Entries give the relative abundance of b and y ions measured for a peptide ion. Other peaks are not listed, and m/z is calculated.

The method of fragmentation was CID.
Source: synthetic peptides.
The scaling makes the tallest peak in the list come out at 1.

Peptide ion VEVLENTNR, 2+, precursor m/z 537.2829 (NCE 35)
175.119 0.06 y1+
229.118 0.50 b2+
289.162 0.07 y2+
328.187 0.34 b3+
373.693 0.03 y6++
390.210 0.10 y3+
423.227 0.25 y7++
441.271 0.22 b4+
487.749 0.09 y8++
504.252 0.37 y4+
570.313 0.15 b5+
633.295 0.65 y5+
684.356 0.04 b6+
746.379 0.63 y6+
785.404 0.04 b7+
845.448 1.00 y7+
899.447 0.06 b8+
974.490 0.03 y8+

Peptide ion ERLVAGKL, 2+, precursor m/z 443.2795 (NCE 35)
132.102 0.04 y1+
260.197 0.08 y2+
286.151 0.06 b2+
313.685 0.01 b6++
317.218 0.09 y3+
377.732 0.36 b7++
378.758 0.48 y7++
388.255 0.13 y4+
399.235 0.13 b3+
487.324 0.02 y5+
498.303 0.45 b4+
569.341 0.69 b5+
600.408 0.05 y6+
626.362 1.00 b6+
754.457 0.33 b7+
756.509 0.02 y7+

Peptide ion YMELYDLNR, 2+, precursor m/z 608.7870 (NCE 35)
289.162 0.07 y2+
295.111 0.28 b2+
340.672 0.02 y5++
402.246 0.11 y3+
424.154 0.30 b3+
461.735 0.03 y7++
517.273 0.37 y4+
527.255 0.05 y8++
537.238 0.29 b4+
680.336 0.80 y5+
700.301 0.12 b5+
793.420 0.48 y6+
815.328 0.06 b6+
922.463 1.00 y7+
928.412 0.04 b7+
1042.455 0.02 b8+
1053.503 0.04 y8+

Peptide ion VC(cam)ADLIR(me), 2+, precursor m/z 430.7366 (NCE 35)
189.135 0.03 y1+
260.106 0.35 b2+
302.219 0.04 y2+
331.143 0.07 b3+
381.202 0.30 y6++
415.303 0.05 y3+
446.170 0.02 b4+
530.330 0.18 y4+
559.254 0.01 b5+
601.367 1.00 y5+
672.339 0.02 b6+
761.397 0.10 y6+

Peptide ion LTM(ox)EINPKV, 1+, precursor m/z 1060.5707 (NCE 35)
343.234 0.15 y3+
362.174 0.02 b3+
457.277 0.61 y4+
491.217 0.41 b4+
570.361 0.51 y5+
604.301 0.50 b5+
699.404 0.17 y6+
718.344 1.00 b6+
815.397 0.13 b7+
846.439 0.15 y7+
943.492 0.29 b8+
947.487 0.03 y8+

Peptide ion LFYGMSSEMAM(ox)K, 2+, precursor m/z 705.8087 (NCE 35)
261.160 0.18 b2+
294.148 0.05 y2+
365.185 0.09 y3+
424.223 0.09 b3+
465.690 0.03 y8++
481.245 0.06 b4+
496.226 0.18 y4+
575.732 1.00 y10++
612.285 0.24 b5+
625.268 0.12 y5+
649.267 0.17 y11++
712.300 0.11 y6+
786.349 0.03 b7+
799.332 0.68 y7+
915.392 0.08 b8+
930.373 0.22 y8+
987.394 0.60 y9+
1046.432 0.10 b9+
1117.469 0.06 b10+
1150.458 0.72 y10+
1264.505 0.10 b11+
1297.526 0.01 y11+

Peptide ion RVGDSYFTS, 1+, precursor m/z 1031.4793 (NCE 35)
313.198 0.02 b3+
428.225 1.00 b4+
515.257 0.06 b5+
678.321 0.06 b6+
825.389 0.11 b7+
875.378 0.03 y8+
926.437 0.56 b8+

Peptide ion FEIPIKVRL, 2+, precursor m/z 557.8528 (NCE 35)
277.118 0.57 b2+
288.203 0.02 y2+
363.255 0.35 y6++
387.271 0.05 y3+
390.202 0.08 b3+
419.797 0.94 y7++
484.319 0.02 y8++
487.255 0.01 b4+
492.305 0.04 b8++
515.366 0.08 y4+
628.450 0.05 y5+
725.503 1.00 y6+
827.503 0.01 b7+
838.587 0.08 y7+

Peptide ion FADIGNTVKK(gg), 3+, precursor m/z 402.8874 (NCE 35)
219.113 0.44 b2+
244.663 0.01 y3++
261.156 0.07 y1+
295.187 0.03 y4++
334.140 0.14 b3+
352.208 0.01 y5++
380.719 0.29 y6++
389.251 0.12 y2+
437.261 0.27 y7++
447.224 0.06 b4+
473.753 0.01 b9++
488.319 0.10 y3+
494.775 1.00 y8++
504.245 0.03 b5+
530.293 0.26 y9++
589.367 0.06 y4+
618.288 0.02 b6+
703.410 0.03 y5+
719.336 0.01 b7+
760.431 0.13 y6+

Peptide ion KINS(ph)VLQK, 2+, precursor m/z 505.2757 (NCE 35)
147.113 0.09 y1+
242.186 0.10 b2+
244.166 0.06 y4++
262.117 0.08 b4++
275.171 0.16 y2+
356.229 0.05 b3+
368.194 0.03 b6++
384.686 0.05 y6++
388.255 0.33 y3+
432.223 0.05 b7++
441.228 0.15 y7++
487.324 1.00 y4+
523.228 0.05 b4+
622.296 0.08 b5+
654.322 0.12 y5+
735.380 0.22 b6+
768.365 0.13 y6+
863.439 0.43 b7+
881.449 0.23 y7+

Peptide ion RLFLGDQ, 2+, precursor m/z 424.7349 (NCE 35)
147.076 0.34 y1+
262.103 0.23 y2+
270.192 0.15 b2+
294.187 0.06 b5++
319.125 0.53 y3+
351.700 0.11 b6++
417.261 0.54 b3+
432.209 0.24 y4+
530.345 1.00 b4+
579.277 0.14 y5+
587.366 0.32 b5+
702.393 0.77 b6+

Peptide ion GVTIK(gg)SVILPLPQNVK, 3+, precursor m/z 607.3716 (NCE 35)
244.645 0.01 y4++
246.181 0.01 y2+
258.145 0.02 b3+
293.171 0.02 y5++
360.224 0.01 y3+
371.229 0.04 b4+
398.240 0.53 y7++
400.237 0.02 b7++
454.782 0.26 y8++
456.779 0.12 b8++
488.283 0.02 y4+
511.324 0.05 y9++
513.321 0.67 b9++
560.858 0.04 y10++
561.848 0.09 b10++
585.336 0.37 y5+
613.367 0.03 b5+
618.390 0.05 b11++
666.916 0.03 b12++
698.420 0.05 y6+
700.399 0.04 b6+
725.443 0.14 y12++
730.945 0.01 b13++
781.985 0.07 y13++
787.967 0.03 b14++
795.472 1.00 y7+
799.467 0.04 b7+
832.509 0.19 y14++
837.501 0.04 b15++
882.043 0.04 y15++
908.556 0.05 y8+
912.551 0.14 b8+
1025.635 0.17 b9+

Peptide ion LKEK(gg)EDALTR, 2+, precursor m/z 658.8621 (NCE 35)
242.186 0.11 b2+
276.167 0.08 y2+
371.229 0.11 b3+
371.708 0.04 b5++
389.251 0.10 y3+
460.288 0.64 y4+
473.751 0.02 y7++
538.273 0.04 y8++
571.806 0.02 b9++
575.315 0.28 y5+
602.320 1.00 y9++
613.367 0.12 b4+
704.357 0.34 y6+
742.409 0.11 b5+
857.436 0.33 b6+
928.473 0.07 b7+
946.495 0.37 y7+
1041.557 0.07 b8+
1075.538 0.73 y8+
1142.605 0.06 b9+

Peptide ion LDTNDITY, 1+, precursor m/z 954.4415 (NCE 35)
330.166 0.03 b3+
444.209 0.14 b4+
511.240 0.01 y4+
559.236 0.32 b5+
625.283 0.06 y5+
672.320 1.00 b6+
726.330 0.06 y6+
773.368 0.64 b7+